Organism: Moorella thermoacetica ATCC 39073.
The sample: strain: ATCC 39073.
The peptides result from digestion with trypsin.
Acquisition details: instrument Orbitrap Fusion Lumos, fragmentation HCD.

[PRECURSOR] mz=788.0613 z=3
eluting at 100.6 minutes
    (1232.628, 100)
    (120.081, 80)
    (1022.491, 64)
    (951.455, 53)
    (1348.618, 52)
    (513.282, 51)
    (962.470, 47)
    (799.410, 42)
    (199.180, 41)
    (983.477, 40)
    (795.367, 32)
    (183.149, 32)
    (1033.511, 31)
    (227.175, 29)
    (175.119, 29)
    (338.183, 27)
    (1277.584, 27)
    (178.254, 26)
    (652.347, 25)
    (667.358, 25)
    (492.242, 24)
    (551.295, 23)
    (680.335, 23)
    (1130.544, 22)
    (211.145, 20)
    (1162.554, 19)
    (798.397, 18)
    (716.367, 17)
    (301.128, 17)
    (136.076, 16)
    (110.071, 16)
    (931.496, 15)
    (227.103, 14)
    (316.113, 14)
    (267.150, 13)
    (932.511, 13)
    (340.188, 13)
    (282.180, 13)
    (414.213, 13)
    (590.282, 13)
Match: HYLVPGMQGFPIAGVDEFTAGR
Confidence: very high
Modifications: none | Chemical formula: C108H160N28O30S | Precursor error: +1.9 ppm | Matched intensity: 60% | Cleavages seen: 13 of 21 | Termini: one end was not made by the enzyme | Order taken from the database: H1-Y2, P5-G6, Q8-G9, P11-I12, G14-V15, F18-G21
Peak labels: 110.071 is H immonium, 120.081 is F immonium, 136.076 is Y immonium, 175.119 is y1+, 183.149 is internal-PI-CO, 211.145 is internal-PI, 282.180 is internal-PIA, 301.128 is b2+, 414.213 is b3+, 492.242 is b9++, 513.282 is b4+, 551.295 is y5+, 667.358 is b6+, 680.335 is y6+, 795.367 is y7+, 798.397 is b7+, 951.455 is y9+, 983.477 is b9+, 1022.491 is y10+, 1130.544 is b10+, 1232.628 is y12+